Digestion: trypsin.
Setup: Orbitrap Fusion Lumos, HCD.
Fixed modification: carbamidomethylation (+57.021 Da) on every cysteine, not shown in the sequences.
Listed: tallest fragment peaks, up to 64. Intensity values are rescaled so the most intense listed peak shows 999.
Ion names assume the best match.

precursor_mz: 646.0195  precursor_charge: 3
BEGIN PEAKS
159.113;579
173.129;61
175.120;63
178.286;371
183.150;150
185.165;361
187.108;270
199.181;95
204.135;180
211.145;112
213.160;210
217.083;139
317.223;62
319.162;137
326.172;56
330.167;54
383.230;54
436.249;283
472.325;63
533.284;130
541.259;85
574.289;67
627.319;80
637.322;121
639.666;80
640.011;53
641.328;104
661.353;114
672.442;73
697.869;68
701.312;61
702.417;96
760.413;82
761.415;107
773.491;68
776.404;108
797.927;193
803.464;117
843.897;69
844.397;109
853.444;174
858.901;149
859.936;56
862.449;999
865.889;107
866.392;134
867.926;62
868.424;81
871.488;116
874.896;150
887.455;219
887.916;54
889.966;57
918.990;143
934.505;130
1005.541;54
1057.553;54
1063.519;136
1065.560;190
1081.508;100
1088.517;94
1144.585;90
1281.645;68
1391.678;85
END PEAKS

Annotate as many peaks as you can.
661.353: y7
871.488: y9 +PL
436.249: y9++
1057.553: y11 +GE
1144.585: y12 +S
1281.645: y13 +H
641.328: y13++
697.869: y14++ +I
797.927: y16++ +SL
862.449: y17++ +E
918.990: y18++ +I
213.160: b2 +VI
1065.560: b10
533.284: b10++
853.444: y17-H2O++
185.165: a2
640.011: p-H2O+++
330.167: int(IES)

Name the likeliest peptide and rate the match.
VIESLIHSGEPLGLEAGSK - very high, 98%

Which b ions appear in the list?
b2 and b10.

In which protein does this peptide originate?
Biosynthetic arginine decarboxylase (speA, Q8XCX9), residues 134 to 152.